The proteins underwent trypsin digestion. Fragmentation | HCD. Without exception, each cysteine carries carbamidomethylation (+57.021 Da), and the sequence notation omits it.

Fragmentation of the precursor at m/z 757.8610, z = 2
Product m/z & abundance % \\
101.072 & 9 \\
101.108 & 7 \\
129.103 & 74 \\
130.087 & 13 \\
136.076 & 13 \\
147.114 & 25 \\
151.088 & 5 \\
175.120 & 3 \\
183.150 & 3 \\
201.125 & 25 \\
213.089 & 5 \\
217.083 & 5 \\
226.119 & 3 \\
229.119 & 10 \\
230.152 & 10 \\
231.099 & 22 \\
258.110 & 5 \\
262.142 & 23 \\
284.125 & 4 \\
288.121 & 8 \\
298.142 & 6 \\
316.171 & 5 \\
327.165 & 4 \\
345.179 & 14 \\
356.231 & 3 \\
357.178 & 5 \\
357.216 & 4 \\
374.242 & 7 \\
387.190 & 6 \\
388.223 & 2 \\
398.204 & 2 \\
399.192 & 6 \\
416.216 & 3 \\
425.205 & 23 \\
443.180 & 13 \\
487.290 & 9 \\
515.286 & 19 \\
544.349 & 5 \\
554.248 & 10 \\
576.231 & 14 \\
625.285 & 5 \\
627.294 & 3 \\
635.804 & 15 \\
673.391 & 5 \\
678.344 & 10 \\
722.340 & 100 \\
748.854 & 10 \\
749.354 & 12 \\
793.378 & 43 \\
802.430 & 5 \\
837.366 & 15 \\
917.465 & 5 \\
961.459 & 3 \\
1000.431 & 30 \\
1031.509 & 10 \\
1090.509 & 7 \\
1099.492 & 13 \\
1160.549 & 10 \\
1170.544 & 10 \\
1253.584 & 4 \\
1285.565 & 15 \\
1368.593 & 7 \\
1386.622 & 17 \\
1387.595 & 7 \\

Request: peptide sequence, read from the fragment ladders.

The precursor ion (m/z 757.8610, charge 2+) has a neutral mass of 1513.707 Da.

y-ion series, C-terminus onward, starting at 19.018 (water plus a proton):
y1 147.114: +128.096 = K
y2 262.142: +115.028 = D
y3 425.205: +163.063 = Y
y4 554.248: +129.043 = E
y5 625.285: +71.037 = A
y6 722.340: +97.055 = P
y7 837.366: +115.026 = D
y8 1000.431: +163.065 = Y
y9 1099.492: +99.061 = V
y10 1170.544: +71.052 = A
y11 1285.565: +115.021 = D
y12 1386.622: +101.057 = T
From: last y ion; to: whole peptide (MH+); difference: 128.09 = K

b ladder, starting at 1.007 for a proton, read from the N-terminus:
b2 230.152: +229.145 = a gap that fits K + T (order open)
b3 345.179: +115.027 = D
b4 416.216: +71.037 = A
b5 515.286: +99.070 = V
b6 678.344: +163.058 = Y
b7 793.378: +115.034 = D
b9 961.459: +168.081 = a gap that fits A + P (order open)
b10 1090.509: +129.050 = E
b11 1253.584: +163.075 = Y
b12 1368.593: +115.009 = D
How far from the last b ion to MH+ minus water? 128.11 = K

The matching sequence is KTDAVYDPAEYDK, which has a calculated mass of 1513.694 Da.

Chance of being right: 0.99
Fragment annotation:
- 101.11: a1
- 129.10: y1-H2O
- 130.09: y1-NH3
- 136.08: imm. Y
- 147.11: y1
- 213.09: internal-DP
- 217.08: internal-TD
- 230.15: b2
- 262.14: y2
- 284.13: internal-DPA
- 288.12: internal-TDA
- 298.14: internal-PAE
- 327.17: b3-H2O
- 345.18: b3
- 387.19: internal-TDAV
- 388.22: a4
- 398.20: b4-H2O
- 399.19: b4-NH3
- 416.22: b4
- 425.21: y3
- 487.29: a5
- 515.29: b5
- 554.25: y4
- 576.23: internal-PAEYD
- 625.29: y5
- 627.29: b11(2+)
- 678.34: b6
- 722.34: y6
- 748.85: prec-H2O(2+)
- 749.35: prec-H2O(2+) M+1
- 793.38: b7
- 837.37: y7
- 961.46: b9
- 1000.43: y8
- 1090.51: b10
- 1099.49: y9
- 1170.54: y10
- 1253.58: b11
- 1285.57: y11
- 1368.59: b12
- 1386.62: y12